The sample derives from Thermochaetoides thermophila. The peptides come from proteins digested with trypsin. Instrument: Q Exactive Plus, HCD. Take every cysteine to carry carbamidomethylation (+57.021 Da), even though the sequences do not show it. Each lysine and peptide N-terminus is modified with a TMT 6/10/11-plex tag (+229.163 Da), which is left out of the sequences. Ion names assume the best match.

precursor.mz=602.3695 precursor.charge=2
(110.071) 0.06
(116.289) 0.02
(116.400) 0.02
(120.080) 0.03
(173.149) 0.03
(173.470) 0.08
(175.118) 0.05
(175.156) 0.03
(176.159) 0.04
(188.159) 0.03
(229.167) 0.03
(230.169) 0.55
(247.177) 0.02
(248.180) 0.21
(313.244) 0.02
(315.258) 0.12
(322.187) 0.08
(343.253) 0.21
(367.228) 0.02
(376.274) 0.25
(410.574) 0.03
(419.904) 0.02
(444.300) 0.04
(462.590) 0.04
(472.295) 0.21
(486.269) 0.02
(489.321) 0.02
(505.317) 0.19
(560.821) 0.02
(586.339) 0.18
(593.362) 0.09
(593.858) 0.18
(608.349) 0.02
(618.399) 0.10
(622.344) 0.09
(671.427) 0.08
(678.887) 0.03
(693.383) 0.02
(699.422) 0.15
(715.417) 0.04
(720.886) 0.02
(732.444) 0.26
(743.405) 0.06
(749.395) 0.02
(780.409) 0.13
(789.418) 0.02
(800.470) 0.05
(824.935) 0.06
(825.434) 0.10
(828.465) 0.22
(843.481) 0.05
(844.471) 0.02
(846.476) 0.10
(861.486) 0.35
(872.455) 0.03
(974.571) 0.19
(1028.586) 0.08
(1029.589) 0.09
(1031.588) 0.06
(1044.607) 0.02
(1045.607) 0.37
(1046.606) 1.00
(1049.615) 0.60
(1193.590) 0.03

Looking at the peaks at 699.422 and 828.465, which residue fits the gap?
The gap comes to 129.043. The residue that fits is glutamate (E), residue mass 129.043.

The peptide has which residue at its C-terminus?
Lysine (K).

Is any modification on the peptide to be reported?
No, nothing to report.

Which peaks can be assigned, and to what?
  230.169 whole tag
  861.486 y6
  732.444 y5
  376.274 y1
  828.465 b6
  472.295 b2
  343.253 b1
  505.317 y2
  586.339 b4
  593.858 precursor-NH3++
  699.422 b5
  315.258 a1
  618.399 y3
  593.362 precursor-H2O++
  671.427 a5
  800.470 a6
  843.481 y6-H2O
  715.417 y5-NH3
  444.300 a2

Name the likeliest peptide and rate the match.
IEGGLEK (85%); or LEGGLEK (10%)

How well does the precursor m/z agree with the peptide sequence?
Referenced to the computed m/z of 602.3711, the error is -2.6 ppm.

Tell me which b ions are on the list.
b1, b2, b4, b5 and b6.

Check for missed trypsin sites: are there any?
No site was missed.